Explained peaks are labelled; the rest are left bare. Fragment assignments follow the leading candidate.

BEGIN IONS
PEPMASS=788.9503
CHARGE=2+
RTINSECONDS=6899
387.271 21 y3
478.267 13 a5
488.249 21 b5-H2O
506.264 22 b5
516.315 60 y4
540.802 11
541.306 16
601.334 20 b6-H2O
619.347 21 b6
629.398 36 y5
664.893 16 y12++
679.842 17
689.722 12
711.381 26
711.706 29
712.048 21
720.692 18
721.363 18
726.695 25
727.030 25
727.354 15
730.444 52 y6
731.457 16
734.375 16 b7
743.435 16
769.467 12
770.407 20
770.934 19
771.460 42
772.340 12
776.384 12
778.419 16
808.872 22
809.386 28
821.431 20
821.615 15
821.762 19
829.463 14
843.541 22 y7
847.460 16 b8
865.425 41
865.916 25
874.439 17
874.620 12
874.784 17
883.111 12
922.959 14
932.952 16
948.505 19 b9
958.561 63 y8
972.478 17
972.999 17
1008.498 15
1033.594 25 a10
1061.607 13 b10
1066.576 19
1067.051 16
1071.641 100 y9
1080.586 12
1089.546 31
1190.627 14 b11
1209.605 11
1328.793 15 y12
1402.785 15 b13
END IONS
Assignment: FTSGILDLTLELVR [99%]
Formula: C72H121N17O22; Monoisotopic mass: 1575.8872 Da; Backbone bonds with an ion: 9 of 13; Observed mass: 1575.886 Da; Order taken from the database: F1-T2, S3-I5, L12-V13

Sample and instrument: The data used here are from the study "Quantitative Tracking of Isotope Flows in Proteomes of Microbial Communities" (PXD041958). The study develops a proteomic stable isotope probing method that identifies and quantifies 15N incorporation into thousands of proteins from microbial community samples. It was validated with acid mine drainage biofilm standards of known 15N enrichment and then used to follow 15N flow from established into regrowing biofilms over time. These runs are repeat injections of one dynamic SIP sample at the first time point. Sample conditions: organism: acid mine drainage microbial community; material: biofilm; time: time point 0; setting: laboratory bioreactor, 40 °C, aerobic. Proteolytic enzyme: trypsin. Spectra were acquired by CID fragmentation; the instrument was LTQ Orbitrap Velos.